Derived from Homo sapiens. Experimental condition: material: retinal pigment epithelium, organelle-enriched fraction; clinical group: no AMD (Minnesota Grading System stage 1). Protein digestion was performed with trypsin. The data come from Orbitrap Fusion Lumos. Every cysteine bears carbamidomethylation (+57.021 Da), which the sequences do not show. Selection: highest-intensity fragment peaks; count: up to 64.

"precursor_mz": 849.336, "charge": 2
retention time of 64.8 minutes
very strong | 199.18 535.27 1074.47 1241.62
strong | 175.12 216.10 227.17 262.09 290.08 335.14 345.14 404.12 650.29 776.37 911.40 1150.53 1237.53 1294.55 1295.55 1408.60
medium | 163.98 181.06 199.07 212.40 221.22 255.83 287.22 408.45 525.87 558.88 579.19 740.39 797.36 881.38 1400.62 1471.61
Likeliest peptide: CENGYYNFDSICR, probability 99%
Monoisotopic mass: 1696.6610 Da
Bonds covered: 10 of 12
Protein's organism: Homo sapiens
Measured neutral mass: 1696.657 Da
Ions assigned: 1074.47: y8, 535.27: y4, 911.40: y7, 262.09: a2, 1408.60: y11, 1295.55: y10+i, 650.29: y5, 290.08: b2, 175.12: y1, 1294.55: y10, 404.12: b3, 335.14: y2, 1237.53: y9, 797.36: y6